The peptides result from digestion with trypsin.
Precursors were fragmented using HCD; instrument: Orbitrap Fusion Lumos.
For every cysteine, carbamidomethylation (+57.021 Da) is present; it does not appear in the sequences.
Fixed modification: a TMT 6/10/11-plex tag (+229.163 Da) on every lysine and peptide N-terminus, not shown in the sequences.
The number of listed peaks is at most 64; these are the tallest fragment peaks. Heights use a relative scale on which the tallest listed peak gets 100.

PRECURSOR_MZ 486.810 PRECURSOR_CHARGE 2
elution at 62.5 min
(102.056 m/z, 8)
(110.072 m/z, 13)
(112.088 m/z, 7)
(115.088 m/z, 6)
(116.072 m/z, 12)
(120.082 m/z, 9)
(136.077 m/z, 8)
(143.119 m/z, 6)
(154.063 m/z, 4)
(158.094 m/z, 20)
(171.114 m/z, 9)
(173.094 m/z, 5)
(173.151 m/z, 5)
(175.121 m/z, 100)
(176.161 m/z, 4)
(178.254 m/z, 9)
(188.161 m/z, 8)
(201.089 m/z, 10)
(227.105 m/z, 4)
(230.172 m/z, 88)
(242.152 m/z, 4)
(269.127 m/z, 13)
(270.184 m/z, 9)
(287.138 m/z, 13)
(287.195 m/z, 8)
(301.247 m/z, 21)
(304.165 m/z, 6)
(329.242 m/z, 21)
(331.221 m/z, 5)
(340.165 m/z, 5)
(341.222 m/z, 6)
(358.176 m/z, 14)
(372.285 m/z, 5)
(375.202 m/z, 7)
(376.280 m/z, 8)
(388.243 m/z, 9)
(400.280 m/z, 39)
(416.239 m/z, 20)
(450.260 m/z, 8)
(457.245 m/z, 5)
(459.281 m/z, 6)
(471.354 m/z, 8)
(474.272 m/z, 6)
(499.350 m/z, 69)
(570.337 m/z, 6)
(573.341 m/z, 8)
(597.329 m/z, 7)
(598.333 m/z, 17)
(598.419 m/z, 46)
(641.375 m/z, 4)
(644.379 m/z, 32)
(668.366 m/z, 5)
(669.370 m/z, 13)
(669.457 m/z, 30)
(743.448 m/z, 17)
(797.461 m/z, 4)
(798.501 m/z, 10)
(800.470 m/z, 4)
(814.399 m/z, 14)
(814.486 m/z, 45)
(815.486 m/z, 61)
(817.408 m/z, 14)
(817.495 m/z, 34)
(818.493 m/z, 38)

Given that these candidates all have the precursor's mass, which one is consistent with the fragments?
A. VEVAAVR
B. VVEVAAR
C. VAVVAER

C, VAVVAER. The b and y ions that match come to 4 for A, 4 for B and 12 for C.

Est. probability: 0.99
Interpreted peaks: 102.056 -> Imm-E | 112.088 -> Imm-R-NH3 | 143.119 -> int(AV-CO) | 158.094 -> y1-NH3 | 171.114 -> int(AV) | 173.094 -> int(AE-CO) | 175.121 -> y1 | 201.089 -> int(AE) | 230.172 -> intact tag | 270.184 -> int(AVV) | 287.138 -> y2-NH3 | 301.247 -> a1 | 304.165 -> y2 | 329.242 -> b1 | 341.222 -> int(AVVA) | 358.176 -> y3-NH3 | 372.285 -> a2 | 375.202 -> y3 | 400.280 -> b2 | 457.245 -> y4-NH3 | 471.354 -> a3 | 474.272 -> y4 | 499.350 -> b3 | 573.341 -> y5 | 598.419 -> b4 | 644.379 -> y6 | 669.457 -> b5 | 798.501 -> b6